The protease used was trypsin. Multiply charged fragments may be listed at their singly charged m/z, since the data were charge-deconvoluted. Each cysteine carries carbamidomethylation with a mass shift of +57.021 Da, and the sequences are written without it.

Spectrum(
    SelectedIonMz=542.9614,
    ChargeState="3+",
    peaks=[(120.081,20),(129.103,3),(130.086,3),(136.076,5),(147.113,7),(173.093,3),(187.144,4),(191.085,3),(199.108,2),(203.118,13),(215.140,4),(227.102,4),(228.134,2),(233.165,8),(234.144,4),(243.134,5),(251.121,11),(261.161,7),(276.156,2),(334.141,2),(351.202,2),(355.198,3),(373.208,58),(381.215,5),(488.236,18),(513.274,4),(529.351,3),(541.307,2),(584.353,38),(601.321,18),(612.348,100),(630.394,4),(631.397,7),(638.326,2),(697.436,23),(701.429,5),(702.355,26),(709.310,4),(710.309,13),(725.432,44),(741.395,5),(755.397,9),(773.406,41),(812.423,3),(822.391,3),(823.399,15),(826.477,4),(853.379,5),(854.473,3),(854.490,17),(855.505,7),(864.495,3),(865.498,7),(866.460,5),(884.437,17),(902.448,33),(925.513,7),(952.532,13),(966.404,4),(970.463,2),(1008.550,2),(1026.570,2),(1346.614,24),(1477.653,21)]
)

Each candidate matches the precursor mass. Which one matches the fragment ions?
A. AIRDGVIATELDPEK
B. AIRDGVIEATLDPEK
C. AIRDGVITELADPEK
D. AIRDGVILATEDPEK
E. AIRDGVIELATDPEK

B, AIRDGVIEATLDPEK. Series b and y, matched ions: 10 for A, 12 for B, 9 for C, 8 for D and 10 for E.

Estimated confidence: 0.99
Assignments:
  129.103 y1-H2O
  130.086 y1-NH3
  147.113 y1
  173.093 internal-AT
  187.144 internal-TL-CO
  199.108 internal-PE-CO
  215.140 internal-TL
  227.102 internal-PE
  243.134 internal-IE
  276.156 y2
  355.198 y3-H2O
  373.208 y3
  488.236 y4
  513.274 b5
  584.353 a6
  601.321 y5
  612.348 b6
  697.436 a7
  725.432 b7
  755.397 y7-H2O
  773.406 y7
  826.477 a8
  854.473 b8
  884.437 y8-H2O
  902.448 y8
  925.513 b9
  1008.550 b10-H2O